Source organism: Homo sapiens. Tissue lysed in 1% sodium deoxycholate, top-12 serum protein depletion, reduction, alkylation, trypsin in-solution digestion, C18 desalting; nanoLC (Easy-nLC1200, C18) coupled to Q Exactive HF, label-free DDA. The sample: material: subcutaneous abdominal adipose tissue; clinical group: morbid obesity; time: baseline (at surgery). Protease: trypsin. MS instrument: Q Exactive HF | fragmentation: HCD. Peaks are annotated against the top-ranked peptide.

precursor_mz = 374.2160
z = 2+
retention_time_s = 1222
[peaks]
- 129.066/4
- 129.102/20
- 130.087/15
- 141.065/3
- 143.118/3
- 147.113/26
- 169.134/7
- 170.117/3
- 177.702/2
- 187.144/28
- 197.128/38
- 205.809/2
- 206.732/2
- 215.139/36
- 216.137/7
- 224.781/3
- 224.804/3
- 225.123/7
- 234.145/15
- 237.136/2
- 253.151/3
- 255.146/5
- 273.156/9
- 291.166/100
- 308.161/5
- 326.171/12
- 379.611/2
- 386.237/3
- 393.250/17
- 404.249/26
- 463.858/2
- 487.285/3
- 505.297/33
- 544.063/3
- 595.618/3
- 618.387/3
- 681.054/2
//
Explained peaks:
mz,ion
291.166,y3+
215.139,a2+
505.297,y5+
147.113,y1+
404.249,y4+
129.102,y1-H2O+
234.145,y2+
130.087,y1-NH3+
326.171,b3-H2O+
273.156,y3-H2O+
225.123,b2-H2O+
216.137,y2-H2O+
386.237,y4-H2O+
618.387,y6+
487.285,y5-H2O+
253.151,y5++
Top hit: ELTIGSK [moderate, 80%]; alternatively ELTLGSK [very weak, 20%]
The sequence fits with Ile and with Leu.